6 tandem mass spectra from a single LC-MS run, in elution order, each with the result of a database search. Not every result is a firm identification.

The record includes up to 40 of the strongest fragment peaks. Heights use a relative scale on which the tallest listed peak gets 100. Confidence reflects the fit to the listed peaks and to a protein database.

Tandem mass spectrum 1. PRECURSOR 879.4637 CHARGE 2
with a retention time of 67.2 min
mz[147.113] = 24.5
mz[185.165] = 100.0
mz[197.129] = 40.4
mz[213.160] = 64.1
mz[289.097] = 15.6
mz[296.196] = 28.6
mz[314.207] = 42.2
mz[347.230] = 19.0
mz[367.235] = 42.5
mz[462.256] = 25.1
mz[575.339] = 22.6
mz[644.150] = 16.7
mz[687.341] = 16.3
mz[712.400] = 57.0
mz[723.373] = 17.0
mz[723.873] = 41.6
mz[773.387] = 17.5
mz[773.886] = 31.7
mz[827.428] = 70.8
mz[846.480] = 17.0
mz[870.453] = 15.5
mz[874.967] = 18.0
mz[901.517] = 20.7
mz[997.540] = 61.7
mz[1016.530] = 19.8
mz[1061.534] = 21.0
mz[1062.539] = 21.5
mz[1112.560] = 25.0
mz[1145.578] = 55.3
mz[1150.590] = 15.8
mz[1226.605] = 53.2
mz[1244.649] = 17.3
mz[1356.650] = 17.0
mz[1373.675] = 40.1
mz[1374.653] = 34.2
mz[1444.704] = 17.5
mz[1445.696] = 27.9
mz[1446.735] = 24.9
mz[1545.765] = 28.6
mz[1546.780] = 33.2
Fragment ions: 147.113: y1, 185.165: a2, 213.160: b2, 296.196: b3-18, 314.207: b3, 347.230: y3, 367.235: b4-18, 462.256: y4, 575.339: y5, 687.341: y12^2, 712.400: y6, 773.387: y14^2, 773.886: y14^2+i, 827.428: y7, 870.453: precursor-18^2, 997.540: y9, 1112.560: y10, 1226.605: y11, 1356.650: y12-17, 1373.675: y12, 1444.704: y13, 1445.696: y13+i, 1545.765: y14, 1546.780: y14+i
Likeliest peptide: VITAFNDGLN[Deamidated]HLDSLK [0.99]
PTMs: deamidation on N10
Share of listed intensity explained: 69%
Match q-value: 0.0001
Measured neutral mass: 1756.913 Da

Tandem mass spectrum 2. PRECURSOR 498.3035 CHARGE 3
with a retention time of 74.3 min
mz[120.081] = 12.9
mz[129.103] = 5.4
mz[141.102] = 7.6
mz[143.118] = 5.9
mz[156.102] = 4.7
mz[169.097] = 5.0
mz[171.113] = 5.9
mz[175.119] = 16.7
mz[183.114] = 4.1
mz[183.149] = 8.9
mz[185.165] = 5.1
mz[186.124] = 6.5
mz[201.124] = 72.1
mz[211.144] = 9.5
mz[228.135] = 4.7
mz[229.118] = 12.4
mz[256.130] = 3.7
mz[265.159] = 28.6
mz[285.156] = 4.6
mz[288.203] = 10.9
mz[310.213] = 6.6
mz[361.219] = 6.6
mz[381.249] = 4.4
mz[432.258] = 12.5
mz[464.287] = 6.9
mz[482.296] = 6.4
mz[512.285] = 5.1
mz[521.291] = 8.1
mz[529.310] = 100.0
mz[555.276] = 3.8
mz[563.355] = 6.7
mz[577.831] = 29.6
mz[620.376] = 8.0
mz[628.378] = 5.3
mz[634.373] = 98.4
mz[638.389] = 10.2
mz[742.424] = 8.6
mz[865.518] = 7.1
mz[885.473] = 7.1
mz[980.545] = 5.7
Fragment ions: 141.102: int PA-28, 143.118: int VA-28, 169.097: int PA, 171.113: int VA, 175.119: y1, 183.114: int TV-18, 183.149: a2, 201.124: int TV, 211.144: b2, 228.135: int LN, 256.130: int PAS, 265.159: y5^2, 285.156: int GLN, 310.213: b3, 361.219: y3, 381.249: b4, 432.258: y4, 464.287: b5-18, 482.296: b5, 512.285: y5-17, 529.310: y5, 563.355: b6-18, 620.376: b7-18, 628.378: y6, 638.389: b7, 742.424: y7, 865.518: b9
Likeliest peptide: PLVATVGLNVPASVR [0.99]
PTMs: none
Share of listed intensity explained: 64%
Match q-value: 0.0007
Measured neutral mass: 1491.889 Da

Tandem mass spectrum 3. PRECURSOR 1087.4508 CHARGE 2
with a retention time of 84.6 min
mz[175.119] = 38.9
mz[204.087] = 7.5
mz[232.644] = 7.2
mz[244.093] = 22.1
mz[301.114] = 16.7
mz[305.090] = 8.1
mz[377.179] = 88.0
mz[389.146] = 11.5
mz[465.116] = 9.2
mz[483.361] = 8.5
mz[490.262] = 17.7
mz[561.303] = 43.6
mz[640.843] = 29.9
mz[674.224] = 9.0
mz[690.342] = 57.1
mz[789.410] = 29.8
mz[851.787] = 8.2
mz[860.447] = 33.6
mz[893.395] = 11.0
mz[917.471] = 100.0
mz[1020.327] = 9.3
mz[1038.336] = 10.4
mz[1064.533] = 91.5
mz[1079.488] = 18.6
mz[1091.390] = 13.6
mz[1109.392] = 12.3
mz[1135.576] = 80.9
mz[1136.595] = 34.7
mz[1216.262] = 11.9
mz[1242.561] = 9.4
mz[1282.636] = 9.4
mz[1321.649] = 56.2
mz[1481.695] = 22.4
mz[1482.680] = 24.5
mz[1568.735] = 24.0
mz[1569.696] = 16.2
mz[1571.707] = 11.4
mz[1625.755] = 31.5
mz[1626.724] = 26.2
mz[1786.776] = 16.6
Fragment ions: 175.119: y1, 244.093: b2, 301.114: b3, 305.090: int GSC[Carbamidomethyl], 377.179: y3, 490.262: y4, 561.303: y5, 674.224: b7-18, 690.342: y6, 789.410: y7, 860.447: y8, 893.395: y16^2, 917.471: y9, 1020.327: b9-18, 1038.336: b9, 1064.533: y10, 1109.392: b10, 1135.576: y11, 1321.649: y12, 1481.695: y13, 1568.735: y14, 1625.755: y15
Likeliest peptide: DQGSC[Carbamidomethyl]GSC[Carbamidomethyl]WAFGAVEAISDR selected as M+1 [0.40] or something else [0.60]
Measured neutral mass: 2172.887 Da (M+1 peak)

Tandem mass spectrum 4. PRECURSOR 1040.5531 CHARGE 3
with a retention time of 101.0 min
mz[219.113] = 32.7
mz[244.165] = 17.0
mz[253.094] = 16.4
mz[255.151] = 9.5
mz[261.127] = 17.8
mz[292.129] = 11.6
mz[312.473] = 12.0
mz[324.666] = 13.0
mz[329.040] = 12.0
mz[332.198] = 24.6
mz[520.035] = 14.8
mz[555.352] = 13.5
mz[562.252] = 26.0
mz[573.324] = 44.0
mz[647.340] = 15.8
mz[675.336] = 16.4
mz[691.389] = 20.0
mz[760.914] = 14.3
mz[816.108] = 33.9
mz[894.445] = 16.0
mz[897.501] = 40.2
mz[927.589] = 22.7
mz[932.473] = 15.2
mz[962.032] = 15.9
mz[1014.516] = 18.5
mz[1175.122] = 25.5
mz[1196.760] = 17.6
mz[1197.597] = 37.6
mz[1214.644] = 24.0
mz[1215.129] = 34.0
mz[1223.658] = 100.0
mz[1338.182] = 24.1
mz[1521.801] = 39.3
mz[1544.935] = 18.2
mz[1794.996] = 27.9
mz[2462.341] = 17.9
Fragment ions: 219.113: b2, 332.198: b3, 573.324: y5, 691.389: b6, 897.501: y16^2, 927.589: y8, 962.032: y17^2, 1196.760: y11, 1197.597: b10, 1215.129: y21^2, 1338.182: y23^2
Likeliest peptide: AFLLM[Oxidation]VSQYQQ[Deamidated]PQENEVAVLLKPISEK [0.55] or AFLLM[Oxidation]VSQYQ[Deamidated]QPQENEVAVLLKPISEK [0.10] or AFLLM[Oxidation]VSQ[Deamidated]YQQPQENEVAVLLKPISEK [0.10] or AFLLM[Oxidation]VSQYQQPQEN[Deamidated]EVAVLLKPISEK [0.05] or something else [0.20]
Positional isomers that this scan does not fully resolve.
Measured neutral mass: 3118.637 Da

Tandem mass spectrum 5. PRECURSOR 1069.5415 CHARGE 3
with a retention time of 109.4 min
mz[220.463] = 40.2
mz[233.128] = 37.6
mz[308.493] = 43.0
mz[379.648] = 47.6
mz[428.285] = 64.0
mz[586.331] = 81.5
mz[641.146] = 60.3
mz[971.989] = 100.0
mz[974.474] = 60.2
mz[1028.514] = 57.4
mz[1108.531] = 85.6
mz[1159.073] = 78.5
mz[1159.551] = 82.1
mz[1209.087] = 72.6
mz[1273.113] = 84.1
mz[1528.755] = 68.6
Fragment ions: nothing assigned
Likeliest peptide: unassigned
Measured neutral mass: 3205.603 Da

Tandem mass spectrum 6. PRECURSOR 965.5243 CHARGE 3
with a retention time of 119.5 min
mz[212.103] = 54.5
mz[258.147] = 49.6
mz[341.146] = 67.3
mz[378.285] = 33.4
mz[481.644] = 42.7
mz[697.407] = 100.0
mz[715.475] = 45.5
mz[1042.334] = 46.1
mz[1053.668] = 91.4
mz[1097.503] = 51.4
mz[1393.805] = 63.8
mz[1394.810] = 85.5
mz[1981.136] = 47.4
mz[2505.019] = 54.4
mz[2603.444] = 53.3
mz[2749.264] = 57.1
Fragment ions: 258.147: b3, 341.146: int PNE, 697.407: y14^2, 715.475: y7, 1053.668: y11, 1393.805: y14, 1394.810: y14+i
Likeliest peptide: SVAFPC[Carbamidomethyl]ISTGIYGFPNEPAAVIALGTIK selected as M+1 [0.60] or something else [0.40]
Measured neutral mass: 2893.551 Da (M+1 peak)

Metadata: The sample material stems from Mus musculus. Whole mouse brain lysed in SDC, reduced/alkylated, trypsin digested, HLB-SPE cleanup; Easy-nLC 1000 with 7 cm C18-AQ column, 12 or 120 min gradients, Q Exactive positive mode, top-15 DDA HCD. Recorded for this sample: material: brain tryptic digest; dose: 100 ng peptide injected. Protease for the digest: trypsin. Acquisition details: instrument Q Exactive, fragmentation HCD.